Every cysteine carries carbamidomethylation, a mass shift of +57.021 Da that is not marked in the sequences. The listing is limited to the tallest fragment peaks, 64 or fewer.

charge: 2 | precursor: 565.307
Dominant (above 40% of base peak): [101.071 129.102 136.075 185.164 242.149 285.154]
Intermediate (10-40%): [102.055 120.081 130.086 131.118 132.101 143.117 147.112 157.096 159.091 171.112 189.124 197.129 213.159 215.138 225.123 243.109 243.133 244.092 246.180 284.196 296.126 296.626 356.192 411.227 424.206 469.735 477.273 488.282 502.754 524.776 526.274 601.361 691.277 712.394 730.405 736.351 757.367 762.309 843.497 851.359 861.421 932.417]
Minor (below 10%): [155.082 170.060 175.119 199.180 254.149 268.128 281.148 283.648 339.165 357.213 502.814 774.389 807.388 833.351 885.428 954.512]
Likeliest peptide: IQGTLEDQII
Confidence: likely
Not ruled out: none
Neutral mass: 1128.599 Da
Explained peaks: 101.071 -> imm Q | 242.149 -> b2 | 132.101 -> y1 | 102.055 -> imm E | 225.123 -> b2-17 | 757.367 -> b7 | 885.428 -> b8

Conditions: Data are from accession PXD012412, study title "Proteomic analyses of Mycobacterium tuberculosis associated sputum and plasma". Species listed for the study: Mycobacterium tuberculosis and Homo sapiens. Experimental condition: extract: FASP tryptic digest. Peptides were produced with trypsin as the protease. For these measurements the instrument was Q Exactive and fragmentation was done by HCD.